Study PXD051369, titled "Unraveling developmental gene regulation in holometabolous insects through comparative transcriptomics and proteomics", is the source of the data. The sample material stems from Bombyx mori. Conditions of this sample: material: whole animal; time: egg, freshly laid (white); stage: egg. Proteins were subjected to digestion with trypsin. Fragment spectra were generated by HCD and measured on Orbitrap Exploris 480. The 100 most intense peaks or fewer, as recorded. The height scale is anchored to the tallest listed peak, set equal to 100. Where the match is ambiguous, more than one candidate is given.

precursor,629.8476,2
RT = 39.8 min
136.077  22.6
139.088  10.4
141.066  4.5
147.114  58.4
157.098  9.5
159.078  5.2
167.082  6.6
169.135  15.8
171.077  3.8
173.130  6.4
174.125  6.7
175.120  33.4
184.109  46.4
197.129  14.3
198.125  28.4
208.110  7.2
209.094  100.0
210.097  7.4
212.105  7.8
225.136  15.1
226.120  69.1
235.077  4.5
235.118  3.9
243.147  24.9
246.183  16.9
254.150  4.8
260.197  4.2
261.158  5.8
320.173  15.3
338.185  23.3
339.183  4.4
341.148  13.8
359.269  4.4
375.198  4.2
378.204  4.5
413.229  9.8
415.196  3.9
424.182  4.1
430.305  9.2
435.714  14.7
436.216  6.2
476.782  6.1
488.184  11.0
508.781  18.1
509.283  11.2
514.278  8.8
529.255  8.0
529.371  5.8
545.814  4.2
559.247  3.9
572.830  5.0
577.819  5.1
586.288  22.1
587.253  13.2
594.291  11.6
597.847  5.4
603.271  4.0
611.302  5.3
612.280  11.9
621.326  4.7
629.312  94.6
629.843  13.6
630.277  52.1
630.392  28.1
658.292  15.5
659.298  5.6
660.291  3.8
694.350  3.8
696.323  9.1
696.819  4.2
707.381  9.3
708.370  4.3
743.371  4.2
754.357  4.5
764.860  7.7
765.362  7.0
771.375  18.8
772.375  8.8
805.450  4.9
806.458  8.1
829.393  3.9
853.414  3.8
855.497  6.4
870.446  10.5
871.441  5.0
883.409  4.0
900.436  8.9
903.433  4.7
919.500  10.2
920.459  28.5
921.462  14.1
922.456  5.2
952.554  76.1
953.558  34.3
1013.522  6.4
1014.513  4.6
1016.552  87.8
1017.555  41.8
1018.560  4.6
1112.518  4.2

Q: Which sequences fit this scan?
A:
#1 NKPNEM(+15.99)VALVK (99%)

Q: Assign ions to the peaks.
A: y1 +K at 147.114, y2 +V at 246.183, y3 +L at 359.269, y4 +A at 430.305, y5 +V at 529.371, y7 +EM(+15.99) at 805.450, y8 +N at 919.500, y9 +P at 1016.552, y9++ at 508.781, y10++ +K at 572.830, b2 +NK at 243.147, b7 at 829.393, b7++ at 415.196, b8 +A at 900.436, b9 +L at 1013.522, y8-CH4SO at 855.497, y9-CH4SO at 952.554, y9-CH4SO++ at 476.782, b2-H2O at 225.136, b2-NH3 at 226.120, b8-NH3 at 883.409, p-CH4SO++ at 597.847, internal PNE at 341.148, internal PNEM(+15.99) at 488.184, internal PNEM(+15.99)V at 587.253, internal PNEM(+15.99)VA at 658.292, y9++ iso1 at 509.283, internal PNEM(+15.99)VA iso1 at 659.298, y9-CH4SO iso1 at 953.558, y9 iso1 at 1017.555, y9 iso2 at 1018.560